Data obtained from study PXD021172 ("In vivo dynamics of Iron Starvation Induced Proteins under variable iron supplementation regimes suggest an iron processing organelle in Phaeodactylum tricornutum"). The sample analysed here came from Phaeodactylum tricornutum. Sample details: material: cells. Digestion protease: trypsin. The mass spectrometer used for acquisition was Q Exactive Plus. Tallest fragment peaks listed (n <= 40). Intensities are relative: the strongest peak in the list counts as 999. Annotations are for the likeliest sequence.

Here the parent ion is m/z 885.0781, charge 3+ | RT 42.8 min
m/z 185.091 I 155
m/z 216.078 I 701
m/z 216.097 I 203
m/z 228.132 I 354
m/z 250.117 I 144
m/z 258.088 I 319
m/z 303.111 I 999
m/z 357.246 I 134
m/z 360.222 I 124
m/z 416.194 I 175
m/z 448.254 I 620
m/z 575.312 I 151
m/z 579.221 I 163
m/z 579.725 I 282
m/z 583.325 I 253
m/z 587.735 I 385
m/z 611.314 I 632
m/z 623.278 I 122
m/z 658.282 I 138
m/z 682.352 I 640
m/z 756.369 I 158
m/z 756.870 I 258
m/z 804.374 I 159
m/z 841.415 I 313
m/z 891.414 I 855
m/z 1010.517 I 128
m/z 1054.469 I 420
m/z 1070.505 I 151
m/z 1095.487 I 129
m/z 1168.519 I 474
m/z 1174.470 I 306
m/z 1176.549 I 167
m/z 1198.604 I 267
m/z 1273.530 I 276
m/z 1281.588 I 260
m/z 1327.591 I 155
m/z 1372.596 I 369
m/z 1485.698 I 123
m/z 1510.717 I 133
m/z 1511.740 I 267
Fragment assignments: 360.222: y3+, 575.312: y5+, 804.374: y7+, 891.414: y8+, 1054.469: y9+, 1168.519: y10+, 1281.588: y11+, 303.111: b2+, 416.194: b3+, 1174.470: b9+, 587.735: b9++, 1273.530: b10+, 1372.596: b11+, 1485.698: b12+, 579.221: b9-NH3++, 216.097: int NT, 228.132: int NL
Best candidate: [+57.0215]-MNLEENDRDVVINYSNDNTNVK
Match probability: 0.55
Also possible: M[+57.0215]NLEENDRDVVINYSNDNTNVK (prob. 0.15)
The doubt is over which residue is modified.